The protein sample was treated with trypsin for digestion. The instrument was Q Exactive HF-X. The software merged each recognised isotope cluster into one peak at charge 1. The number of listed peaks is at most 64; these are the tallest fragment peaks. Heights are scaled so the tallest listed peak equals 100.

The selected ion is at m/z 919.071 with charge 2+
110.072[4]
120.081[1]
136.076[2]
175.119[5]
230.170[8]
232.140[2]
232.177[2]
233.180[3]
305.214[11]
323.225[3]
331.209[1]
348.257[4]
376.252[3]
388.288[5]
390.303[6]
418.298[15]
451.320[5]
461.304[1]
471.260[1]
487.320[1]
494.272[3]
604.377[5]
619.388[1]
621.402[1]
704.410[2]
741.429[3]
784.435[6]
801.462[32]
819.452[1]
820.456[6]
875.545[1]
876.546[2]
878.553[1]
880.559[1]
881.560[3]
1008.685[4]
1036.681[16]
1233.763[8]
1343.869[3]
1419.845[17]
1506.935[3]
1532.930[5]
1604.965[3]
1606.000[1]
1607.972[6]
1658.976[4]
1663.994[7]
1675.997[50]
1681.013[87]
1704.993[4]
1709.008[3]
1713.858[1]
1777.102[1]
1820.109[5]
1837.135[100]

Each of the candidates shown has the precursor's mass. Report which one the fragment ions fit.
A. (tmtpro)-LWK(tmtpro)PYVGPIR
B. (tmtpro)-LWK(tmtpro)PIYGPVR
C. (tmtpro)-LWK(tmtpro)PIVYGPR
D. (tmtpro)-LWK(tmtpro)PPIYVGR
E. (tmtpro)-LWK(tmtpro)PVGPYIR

It's D: (tmtpro)-LWK(tmtpro)PPIYVGR.

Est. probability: 99%
Identified fragments: immonium Y 136.076 | y1 175.119 | y2 232.140 | cleaved tag 305.214 | y3 331.209 | a1 390.303 | b1 418.298 | internal PPIY 471.260 | y4 494.272 | b2 604.377 | y6 704.410 | y7-NH3 784.435 | y7 801.462 | a3 1008.685 | b3 1036.681 | y8 1233.763 | b6 1343.869 | y9 1419.845 | b7 1506.935 | b8 1606.000 | precursor 1837.135